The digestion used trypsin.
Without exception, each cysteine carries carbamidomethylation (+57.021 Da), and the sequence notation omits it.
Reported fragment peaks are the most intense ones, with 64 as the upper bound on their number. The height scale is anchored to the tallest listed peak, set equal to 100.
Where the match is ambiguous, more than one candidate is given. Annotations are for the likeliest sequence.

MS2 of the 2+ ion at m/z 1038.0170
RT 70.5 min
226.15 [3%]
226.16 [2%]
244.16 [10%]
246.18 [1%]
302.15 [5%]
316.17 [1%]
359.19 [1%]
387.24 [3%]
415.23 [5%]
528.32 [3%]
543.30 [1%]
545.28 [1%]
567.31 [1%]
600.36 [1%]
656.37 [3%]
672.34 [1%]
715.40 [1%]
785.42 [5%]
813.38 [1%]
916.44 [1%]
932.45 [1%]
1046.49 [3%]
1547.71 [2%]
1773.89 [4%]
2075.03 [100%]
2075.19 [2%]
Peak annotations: 226.16 is y2-H2O, 244.16 is y2, 302.15 is b3, 359.19 is y3, 415.23 is b4, 528.32 is b5, 600.36 is y5, 672.34 is b12-NH3++, 715.40 is y6, 916.44 is b16++, 932.45 is y8, 1046.49 is y9, 1773.89 is y15
First choice: MAVIIKELMNGCDKLDPK (prob. 0.90)
Elemental formula: C89H155N23O27S3 | Monoisotopic mass: 2074.0625 Da | Intensity explained: 24% | Bonds covered: 9 of 17 | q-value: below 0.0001